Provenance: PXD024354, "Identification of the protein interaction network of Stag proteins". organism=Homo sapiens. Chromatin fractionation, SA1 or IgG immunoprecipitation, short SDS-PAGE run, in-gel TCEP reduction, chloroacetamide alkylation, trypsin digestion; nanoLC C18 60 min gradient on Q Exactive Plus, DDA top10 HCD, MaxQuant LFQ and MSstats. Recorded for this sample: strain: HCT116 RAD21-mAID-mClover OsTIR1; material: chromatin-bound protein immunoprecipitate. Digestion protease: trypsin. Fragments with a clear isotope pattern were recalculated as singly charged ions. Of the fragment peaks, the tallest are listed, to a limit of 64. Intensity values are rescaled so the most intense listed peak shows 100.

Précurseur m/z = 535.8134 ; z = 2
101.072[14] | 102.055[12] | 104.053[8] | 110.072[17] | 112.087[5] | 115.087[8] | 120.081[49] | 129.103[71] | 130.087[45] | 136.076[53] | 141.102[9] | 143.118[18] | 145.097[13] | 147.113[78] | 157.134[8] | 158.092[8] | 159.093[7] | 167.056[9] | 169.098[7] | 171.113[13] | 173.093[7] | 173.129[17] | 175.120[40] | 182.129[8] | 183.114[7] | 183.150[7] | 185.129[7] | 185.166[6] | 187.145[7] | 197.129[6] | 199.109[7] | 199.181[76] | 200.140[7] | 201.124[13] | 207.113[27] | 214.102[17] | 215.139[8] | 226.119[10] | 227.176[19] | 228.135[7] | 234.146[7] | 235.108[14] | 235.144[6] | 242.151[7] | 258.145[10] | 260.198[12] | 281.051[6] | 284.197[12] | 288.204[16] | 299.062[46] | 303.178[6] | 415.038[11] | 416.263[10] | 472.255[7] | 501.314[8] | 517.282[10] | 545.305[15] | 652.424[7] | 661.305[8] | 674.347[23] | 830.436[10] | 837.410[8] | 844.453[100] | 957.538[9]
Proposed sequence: LLGLEEQLR
Est. probability: 0.99
Competing matches: none
Error: -0.9 ppm | Intensity explained: 32% | Protein: Protein ITPRID2 (ITPRID2, P28290) | Taxon: Homo sapiens | Order not fixed by the main ion series: none
Ions assigned: 175.120 -> y1; 288.204 -> y2; 416.263 -> y3; 545.305 -> y4; 674.347 -> y5; 844.453 -> y7; 957.538 -> y8; 227.176 -> b2; 284.197 -> b3; 158.092 -> y1-NH3; 199.181 -> a2; 101.072 -> Q immonium; 102.055 -> E immonium; 112.087 -> R-NH3 immonium